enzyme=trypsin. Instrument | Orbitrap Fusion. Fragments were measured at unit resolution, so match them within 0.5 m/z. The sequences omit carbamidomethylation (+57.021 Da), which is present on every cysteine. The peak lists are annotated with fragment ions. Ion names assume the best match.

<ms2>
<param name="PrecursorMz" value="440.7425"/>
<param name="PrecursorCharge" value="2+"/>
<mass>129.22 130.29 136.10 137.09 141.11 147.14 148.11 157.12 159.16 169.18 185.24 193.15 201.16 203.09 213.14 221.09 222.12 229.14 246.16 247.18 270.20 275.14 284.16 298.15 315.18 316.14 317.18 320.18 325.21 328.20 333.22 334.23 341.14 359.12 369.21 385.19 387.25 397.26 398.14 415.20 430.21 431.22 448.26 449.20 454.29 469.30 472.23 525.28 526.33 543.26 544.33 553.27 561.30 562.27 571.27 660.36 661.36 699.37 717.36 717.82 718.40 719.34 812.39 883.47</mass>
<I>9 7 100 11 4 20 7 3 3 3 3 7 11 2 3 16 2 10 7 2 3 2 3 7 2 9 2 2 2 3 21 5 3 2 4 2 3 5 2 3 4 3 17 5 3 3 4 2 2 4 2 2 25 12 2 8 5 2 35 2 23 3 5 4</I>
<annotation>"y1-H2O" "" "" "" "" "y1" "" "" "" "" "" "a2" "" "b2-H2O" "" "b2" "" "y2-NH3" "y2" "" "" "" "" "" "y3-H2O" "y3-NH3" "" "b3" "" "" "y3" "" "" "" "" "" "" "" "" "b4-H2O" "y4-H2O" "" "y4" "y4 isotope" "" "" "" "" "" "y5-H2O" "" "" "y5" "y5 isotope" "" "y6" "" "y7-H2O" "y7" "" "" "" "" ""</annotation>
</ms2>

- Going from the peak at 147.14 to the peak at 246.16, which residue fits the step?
  A difference of 99.02 is observed; it matches valine (V), residue mass 99.07.

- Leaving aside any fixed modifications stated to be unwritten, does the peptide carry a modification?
  No, none to report.

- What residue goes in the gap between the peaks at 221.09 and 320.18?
  They sit 99.09 apart, and that matches valine (V) (residue mass 99.07).

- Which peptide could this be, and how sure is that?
    YGVLDSVK: almost certain, 99%